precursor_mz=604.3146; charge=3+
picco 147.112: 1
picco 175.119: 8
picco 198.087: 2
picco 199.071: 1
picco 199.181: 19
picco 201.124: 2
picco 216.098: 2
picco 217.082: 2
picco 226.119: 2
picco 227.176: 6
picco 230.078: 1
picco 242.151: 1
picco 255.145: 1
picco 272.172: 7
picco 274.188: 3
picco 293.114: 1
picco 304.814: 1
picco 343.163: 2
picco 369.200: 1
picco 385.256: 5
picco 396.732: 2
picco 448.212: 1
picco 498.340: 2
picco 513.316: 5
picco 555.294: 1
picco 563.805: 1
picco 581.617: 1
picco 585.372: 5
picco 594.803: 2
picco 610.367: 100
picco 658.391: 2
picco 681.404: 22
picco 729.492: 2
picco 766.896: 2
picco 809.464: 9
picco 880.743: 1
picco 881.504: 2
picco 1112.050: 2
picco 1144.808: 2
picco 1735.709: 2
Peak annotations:
- y1, 175.12
- internal NT-H2O, 198.09
- internal SE-H2O, 199.07
- a2, 199.18
- internal IS, 201.12
- internal NT, 216.10
- internal SE, 217.08
- internal PQ, 226.12
- b2, 227.18
- internal QL, 242.15
- y2-NH3, 255.15
- y2, 272.17
- y3, 385.26
- y4, 513.32
- y5, 610.37
- y6, 681.40
- y7, 809.46
ID: LISENTEGSAQAPQLPR
Reliability: confident, 99%
Lower-ranked matches: nothing close
Modified residues: none
Share of listed intensity explained: 82%
Bond coverage: 8 of 16
Source protein: Mitogen-activated protein kinase kinase kinase kinase 5 (Map4k5, Q8BPM2)
Residues: 456-472
Organism: Mus musculus
Neutral mass: 1809.922 Da
Order not shown by the fragments: S3-A10

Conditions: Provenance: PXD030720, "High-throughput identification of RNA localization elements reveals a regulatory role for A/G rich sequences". This one is from Mus musculus. Proteins were subjected to digestion with trypsin. Tandem mass spectra were obtained on Q Exactive HF. Peaks come from MaxQuant's processed lists, in which most multiply charged fragments are given as 1+.